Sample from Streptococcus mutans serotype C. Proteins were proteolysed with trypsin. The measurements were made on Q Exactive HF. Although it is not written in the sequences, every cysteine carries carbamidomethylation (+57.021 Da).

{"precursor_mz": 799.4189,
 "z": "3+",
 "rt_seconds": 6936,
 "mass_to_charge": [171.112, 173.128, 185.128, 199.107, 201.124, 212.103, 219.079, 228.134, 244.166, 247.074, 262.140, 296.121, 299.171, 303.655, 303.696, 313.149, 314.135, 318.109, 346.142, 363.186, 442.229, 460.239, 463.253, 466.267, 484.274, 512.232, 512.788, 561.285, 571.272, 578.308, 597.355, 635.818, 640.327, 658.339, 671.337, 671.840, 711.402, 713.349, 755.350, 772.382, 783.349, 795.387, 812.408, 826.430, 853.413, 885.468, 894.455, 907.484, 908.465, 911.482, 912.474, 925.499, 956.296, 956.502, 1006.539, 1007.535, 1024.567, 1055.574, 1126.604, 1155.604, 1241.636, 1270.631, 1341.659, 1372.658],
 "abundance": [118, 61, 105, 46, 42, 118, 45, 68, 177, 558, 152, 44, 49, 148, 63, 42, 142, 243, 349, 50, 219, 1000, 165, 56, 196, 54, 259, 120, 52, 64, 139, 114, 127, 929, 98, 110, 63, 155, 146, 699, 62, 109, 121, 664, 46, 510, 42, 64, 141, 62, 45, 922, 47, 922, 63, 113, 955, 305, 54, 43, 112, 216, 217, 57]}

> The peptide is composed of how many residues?
Residue count: 23.

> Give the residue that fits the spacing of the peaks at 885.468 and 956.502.
Subtraction gives 71.034, which matches the residue mass of alanine (A) (71.037).

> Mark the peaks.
{"y2 +DK": 262.140, "y3 +T": 363.186, "y4 +P": 460.239, "y5 +T": 561.285, "y6 +P": 658.339, "y7 +N": 772.382, "y8 +I": 885.468, "y9 +A": 956.502, "y10 +V": 1055.574, "y11 +A": 1126.604, "y12 +D": 1241.636, "y13 +M": 1372.658, "b5": 484.274, "b6 +L": 597.355, "b7 +N": 711.402, "b8 +D": 826.430, "b9 +V": 925.499, "b10 +V": 1024.567, "b11 +M": 1155.604, "b12 +D": 1270.631, "b13 +A": 1341.659, "y4-H2O": 442.229, "y6-H2O": 640.327, "y7-NH3": 755.350, "b5-H2O": 466.267, "b9-H2O": 907.484, "b9-NH3": 908.465, "b10-NH3": 1007.535, "int(AV)": 171.112, "int(AI)": 185.128, "int(PT)": 199.107, "int(NP)": 212.103, "int(MD-CO)": 219.079, "int(LN)": 228.134, "int(MD)": 247.074, "int(PTD-H2O)": 296.121, "int(AIN)": 299.171, "int(NPT)": 313.149, "int(PTD)": 314.135, "int(MDA)": 318.109, "int(VMD)": 346.142, "int(PTPTD)": 512.232}

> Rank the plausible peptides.
IP[Oxidation]SAVLNDVVMDAVAINPTPTDK
Est. probability: 99%

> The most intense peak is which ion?
The peak at m/z 460.239 is the ion y4, which here means the last 4 residues (PTDK), charge 1+.

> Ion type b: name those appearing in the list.
b5, b6, b7, b8, b9, b10, b11, b12 and b13.